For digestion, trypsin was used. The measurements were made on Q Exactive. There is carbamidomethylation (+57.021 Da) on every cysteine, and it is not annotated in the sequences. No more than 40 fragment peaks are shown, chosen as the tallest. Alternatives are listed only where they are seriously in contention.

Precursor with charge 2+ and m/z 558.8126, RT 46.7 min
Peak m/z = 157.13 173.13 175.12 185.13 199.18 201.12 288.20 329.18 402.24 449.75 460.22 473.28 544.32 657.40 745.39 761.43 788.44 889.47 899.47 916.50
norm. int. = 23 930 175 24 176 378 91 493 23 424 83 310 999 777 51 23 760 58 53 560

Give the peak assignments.
y1 = 175.12, y2 = 288.20, y3 = 402.24, y4 = 473.28, y5 = 544.32, y6 = 657.40, y7 = 788.44, y8 = 916.50, b2 = 201.12, b3 = 329.18, b4 = 460.22, y8-NH3 = 899.47, a2 = 173.13, internal IA-CO = 157.13, internal IA = 185.13

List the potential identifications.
{"SIQMIAANLR": "secure, 99%"}